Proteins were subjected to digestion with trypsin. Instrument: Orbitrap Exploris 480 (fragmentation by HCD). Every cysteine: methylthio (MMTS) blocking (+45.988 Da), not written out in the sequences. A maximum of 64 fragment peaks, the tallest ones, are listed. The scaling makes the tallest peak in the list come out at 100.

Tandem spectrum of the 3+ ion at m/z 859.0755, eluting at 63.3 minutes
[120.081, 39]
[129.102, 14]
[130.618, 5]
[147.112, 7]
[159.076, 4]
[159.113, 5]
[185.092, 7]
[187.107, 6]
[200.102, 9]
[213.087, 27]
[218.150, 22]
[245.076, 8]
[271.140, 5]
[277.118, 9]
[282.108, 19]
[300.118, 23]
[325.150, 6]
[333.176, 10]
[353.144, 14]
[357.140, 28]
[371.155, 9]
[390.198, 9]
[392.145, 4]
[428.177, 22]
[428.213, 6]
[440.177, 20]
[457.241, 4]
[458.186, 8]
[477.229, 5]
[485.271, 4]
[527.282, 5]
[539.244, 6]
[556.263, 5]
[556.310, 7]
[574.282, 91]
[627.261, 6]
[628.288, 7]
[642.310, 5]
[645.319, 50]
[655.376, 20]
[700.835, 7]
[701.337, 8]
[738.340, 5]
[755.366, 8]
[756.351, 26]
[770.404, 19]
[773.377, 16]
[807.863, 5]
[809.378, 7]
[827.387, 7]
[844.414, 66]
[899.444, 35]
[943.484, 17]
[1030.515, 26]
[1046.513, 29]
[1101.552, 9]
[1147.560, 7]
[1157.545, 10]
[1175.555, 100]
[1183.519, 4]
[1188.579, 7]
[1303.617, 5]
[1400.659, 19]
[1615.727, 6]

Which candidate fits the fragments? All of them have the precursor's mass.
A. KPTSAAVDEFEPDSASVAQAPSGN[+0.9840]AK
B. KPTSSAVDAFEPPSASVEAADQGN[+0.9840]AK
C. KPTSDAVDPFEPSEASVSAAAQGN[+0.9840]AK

A; KPTSAAVDEFEPDSASVAQAPSGN[+0.9840]AK.

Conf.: high
Fragment assignments: 120.081 is imm. F, 129.102 is y1-H2O, 147.112 is y1, 159.076 is SA internal, 159.113 is SV-CO internal, 185.092 is PS internal, 187.107 is SV internal, 200.102 is AQ internal, 213.087 is PD internal, 218.150 is y2, 245.076 is DE internal, 271.140 is AQA internal, 277.118 is EF internal, 282.108 is PDS-H2O internal, 300.118 is PDS internal, 333.176 is y3, 357.140 is PSGN[+0.9840] internal, 371.155 is PDSA internal, 390.198 is y4, 392.145 is DEF internal, 428.177 is PSGN[+0.9840]A internal, 428.213 is PTSAA internal, 458.186 is PDSAS internal, 477.229 is y5, 485.271 is b5, 527.282 is PTSAAV internal, 556.310 is b6, 574.282 is y6, 628.288 is y7-NH3, 645.319 is y7, 655.376 is b7, 700.835 is y15++, 701.337 is y15++ isotope, 755.366 is y8-H2O, 756.351 is y8-NH3, 770.404 is b8, 773.377 is y8, 807.863 is b16-H2O++, 827.387 is y9-NH3, 844.414 is y9, 899.444 is b9, 943.484 is y10, 1030.515 is y11, 1046.513 is b10, 1101.552 is y12, 1147.560 is a11, 1157.545 is b11-H2O, 1175.555 is b11, 1188.579 is y13, 1303.617 is y14, 1400.659 is y15